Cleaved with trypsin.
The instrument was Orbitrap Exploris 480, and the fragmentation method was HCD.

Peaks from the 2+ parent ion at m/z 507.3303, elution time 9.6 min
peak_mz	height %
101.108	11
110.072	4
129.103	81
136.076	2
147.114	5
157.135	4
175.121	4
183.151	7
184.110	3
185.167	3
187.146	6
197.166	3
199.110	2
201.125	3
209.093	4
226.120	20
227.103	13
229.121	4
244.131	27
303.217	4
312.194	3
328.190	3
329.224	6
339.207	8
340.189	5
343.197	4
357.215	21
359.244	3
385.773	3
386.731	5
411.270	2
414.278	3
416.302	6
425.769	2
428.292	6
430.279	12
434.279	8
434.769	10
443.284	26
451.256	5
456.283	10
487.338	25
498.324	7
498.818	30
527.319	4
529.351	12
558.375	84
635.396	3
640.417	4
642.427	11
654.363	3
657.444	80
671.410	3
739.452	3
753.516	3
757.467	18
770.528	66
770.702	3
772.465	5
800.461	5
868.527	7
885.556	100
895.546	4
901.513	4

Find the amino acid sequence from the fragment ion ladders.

Precursor record: m/z 507.3303 | charge 2+ | neutral mass 1012.646 Da.

In the y series, reading runs from the C-terminus and begins at water plus a proton (19.018):
y1 147.114: +128.096 = K
y2 303.217: +156.103 = R
y3 416.302: +113.085 = L/I
y4 487.338: +71.036 = A
y5 558.375: +71.037 = A
y6 657.444: +99.069 = V
y7 770.528: +113.084 = L/I
y8 885.556: +115.028 = D
From the last y ion up to MH+: 128.10 = K

The b series is read from the N-terminus and starts from a proton (1.007):
b2 244.131: +243.124 = possibly D + K, or R + S
b3 357.215: +113.084 = L/I
b4 456.283: +99.068 = V
b5 527.319: +71.036 = A

The peptide that matches is KDIVAALRK, with a calculated mass of 1012.639 Da. The masses do not tell L from I, so that choice is not read from the ladders.

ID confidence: very high
Fragment ions: 101.108 a1+; 129.103 y1-H2O+; 147.114 y1+; 201.125 int. DI-CO; 226.120 b2-H2O+; 227.103 b2-NH3+; 229.121 int. DI; 244.131 b2+; 303.217 y2+; 328.190 int. DIV; 329.224 y6++; 339.207 b3-H2O+; 340.189 b3-NH3+; 357.215 b3+; 385.773 y7++; 416.302 y3+; 425.769 b8-NH3++; 428.292 a4+; 434.279 b8++; 434.769 y8-NH3++; 443.284 y8++; 456.283 b4+; 487.338 y4+; 498.324 parent-H2O++; 498.818 parent-NH3++; 527.319 b5+; 558.375 y5+; 640.417 y6-NH3+; 657.444 y6+; 753.516 y7-NH3+; 770.528 y7+; 868.527 y8-NH3+; 885.556 y8+